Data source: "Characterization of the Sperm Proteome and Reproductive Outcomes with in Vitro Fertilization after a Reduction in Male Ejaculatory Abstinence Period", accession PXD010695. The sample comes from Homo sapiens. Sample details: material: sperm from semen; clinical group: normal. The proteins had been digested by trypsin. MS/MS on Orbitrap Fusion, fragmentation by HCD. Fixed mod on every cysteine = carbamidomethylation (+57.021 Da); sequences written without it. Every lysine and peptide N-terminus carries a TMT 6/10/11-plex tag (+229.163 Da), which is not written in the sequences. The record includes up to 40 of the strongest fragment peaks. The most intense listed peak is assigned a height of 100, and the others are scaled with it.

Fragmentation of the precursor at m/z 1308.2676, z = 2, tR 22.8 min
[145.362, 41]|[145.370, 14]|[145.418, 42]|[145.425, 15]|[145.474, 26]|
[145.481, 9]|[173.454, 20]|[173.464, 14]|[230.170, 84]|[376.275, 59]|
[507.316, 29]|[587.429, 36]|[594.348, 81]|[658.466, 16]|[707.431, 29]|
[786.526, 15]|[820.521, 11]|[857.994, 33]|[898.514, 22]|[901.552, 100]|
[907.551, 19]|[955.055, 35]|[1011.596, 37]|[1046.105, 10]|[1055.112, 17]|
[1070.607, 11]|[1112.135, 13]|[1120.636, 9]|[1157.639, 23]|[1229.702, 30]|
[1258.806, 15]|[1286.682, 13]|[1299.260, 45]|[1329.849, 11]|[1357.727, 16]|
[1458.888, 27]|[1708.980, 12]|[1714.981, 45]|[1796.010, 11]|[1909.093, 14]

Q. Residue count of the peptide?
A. A total of 15 residues.

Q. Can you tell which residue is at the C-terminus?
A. The residue is lysine (K).

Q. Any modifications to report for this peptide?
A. Nope.

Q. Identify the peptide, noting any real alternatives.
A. KAQDKAESYSLISMK
How sure: 99%
Other contenders: n/a

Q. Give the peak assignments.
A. 230.170 -> intact tag; 376.275 -> y1; 507.316 -> y2; 587.429 -> b1; 594.348 -> y3; 658.466 -> b2; 707.431 -> y4; 786.526 -> b3; 820.521 -> y5; 857.994 -> y11^2+; 898.514 -> b10^2+; 901.552 -> b4; 907.551 -> y6; 955.055 -> b11^2+; 1011.596 -> b12^2+; 1046.105 -> b13-18^2+; 1055.112 -> b13^2+; 1070.607 -> y7; 1120.636 -> b14^2+; 1157.639 -> y8; 1258.806 -> b5; 1286.682 -> y9; 1299.260 -> parent-18^2+; 1329.849 -> b6; 1357.727 -> y10; 1458.888 -> b7; 1708.980 -> b9; 1714.981 -> y11; 1796.010 -> b10; 1909.093 -> b11

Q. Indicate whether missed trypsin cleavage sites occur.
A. Missed cleavage count: 2; located after K1 and K5.

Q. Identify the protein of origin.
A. A-kinase anchor protein 3 (AKAP3, O75969), residues 396 to 410.

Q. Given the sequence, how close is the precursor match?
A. The m/z calculates to 1308.2661, so the error is +1.2 ppm.

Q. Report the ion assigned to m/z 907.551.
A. At m/z 907.551 the ion is y6, which denotes the last 6 residues (SLISMK), charge 1+.